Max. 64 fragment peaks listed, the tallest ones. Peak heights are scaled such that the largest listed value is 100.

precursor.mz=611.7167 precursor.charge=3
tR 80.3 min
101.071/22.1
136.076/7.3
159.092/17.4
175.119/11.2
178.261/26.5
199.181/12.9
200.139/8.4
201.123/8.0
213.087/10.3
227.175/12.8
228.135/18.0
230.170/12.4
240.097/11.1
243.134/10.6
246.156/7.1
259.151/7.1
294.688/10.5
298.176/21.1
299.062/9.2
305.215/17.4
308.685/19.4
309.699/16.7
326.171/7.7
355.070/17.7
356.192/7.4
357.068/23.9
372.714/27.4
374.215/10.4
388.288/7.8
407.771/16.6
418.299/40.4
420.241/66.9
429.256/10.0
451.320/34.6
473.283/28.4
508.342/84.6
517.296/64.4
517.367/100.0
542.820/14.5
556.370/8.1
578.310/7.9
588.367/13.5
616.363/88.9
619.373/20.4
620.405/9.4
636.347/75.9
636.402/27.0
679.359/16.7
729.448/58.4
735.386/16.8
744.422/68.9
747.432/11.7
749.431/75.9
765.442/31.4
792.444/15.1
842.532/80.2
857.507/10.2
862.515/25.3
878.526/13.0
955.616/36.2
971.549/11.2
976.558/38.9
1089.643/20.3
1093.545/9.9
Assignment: (+304.21)-IVPDILLEQGK(+304.21)
Certainty: firm, 99%
PTMs: a TMTpro tag on the N-terminus and a TMTpro tag on K11
Precursor mass error: +0.8 ppm
Bond coverage: 9 of 10
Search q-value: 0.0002
From protein: Citrate synthase (Csl, Q80X68)
Protein positions: 383-393
Residues the ladder does not order: P3-D4
Ion assignments: 101.07: Q immonium; 305.22: tag ion; 326.17: internal PDI; 418.30: b1; 451.32: y1; 508.34: y2; 517.37: b2; 619.37: y3-NH3; 636.40: y3; 729.45: b4; 747.43: y4-H2O; 765.44: y4; 842.53: b5; 878.53: y5; 955.62: b6
Probably co-isolated: (+304.21)-DPVQLNLLYVQAR (3+, m/z 611.69): 175.12: y1; 246.16: y2; 374.22: y3; 473.28: y4; 517.30: b2; 616.36: b3; 636.35: y5; 744.42: b4; 749.43: y6; 857.51: b5; 862.52: y7; 971.55: b6; 976.56: y8; 1089.64: y9

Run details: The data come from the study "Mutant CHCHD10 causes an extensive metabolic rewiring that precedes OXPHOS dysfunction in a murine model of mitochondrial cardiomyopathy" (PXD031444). The specimen is from Mus musculus. Sample details: material: heart. The digest was prepared with trypsin. Run on Orbitrap Fusion Lumos, fragmented with HCD.